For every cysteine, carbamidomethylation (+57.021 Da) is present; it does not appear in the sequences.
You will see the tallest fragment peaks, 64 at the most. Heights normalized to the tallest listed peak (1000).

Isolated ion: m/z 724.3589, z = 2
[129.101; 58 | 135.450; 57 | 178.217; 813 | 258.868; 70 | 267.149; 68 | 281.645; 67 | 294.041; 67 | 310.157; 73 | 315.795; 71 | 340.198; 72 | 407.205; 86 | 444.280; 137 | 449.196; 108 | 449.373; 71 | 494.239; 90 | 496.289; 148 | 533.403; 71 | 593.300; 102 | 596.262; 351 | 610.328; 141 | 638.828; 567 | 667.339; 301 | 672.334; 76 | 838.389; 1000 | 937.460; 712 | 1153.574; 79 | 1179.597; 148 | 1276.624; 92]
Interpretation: NGPK(+114.04)VLEFNCR (99%)
Modifications: a diglycine remnant of ubiquitin on K4
Elemental formula: C61H98N20O19S
Mass error: -0.4 ppm
Explained intensity: 66%
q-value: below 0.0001
Protein match: Trifunctional purine biosynthetic protein adenosine-3 (GART, P22102)
Residues: 282-292
Species: Homo sapiens
Observed mass: 1446.703 Da
Stretches of unproven order: L6-E7, N9-R11
Explained peaks:
m/z 340.198: internal PK(+114.04)
m/z 449.196: y3
m/z 494.239: b4-NH3
m/z 496.289: internal GPK(+114.04)V
m/z 593.300: b5-NH3
m/z 596.262: y4
m/z 610.328: b5
m/z 638.828: y9^2
m/z 667.339: y10^2
m/z 838.389: y6
m/z 937.460: y7
m/z 1179.597: y8

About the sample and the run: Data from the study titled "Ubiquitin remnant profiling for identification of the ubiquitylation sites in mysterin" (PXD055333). The specimen is from Homo sapiens. The sample: strain: HEK293T; material: cells; genotype: mysterin ATPase mutant (K2426A/K2775A) overexpression; extract: K-ε-GG ubiquitin remnant peptide enrichment. The protease here was trypsin. Fragment spectra were generated by HCD and measured on Orbitrap Fusion Lumos.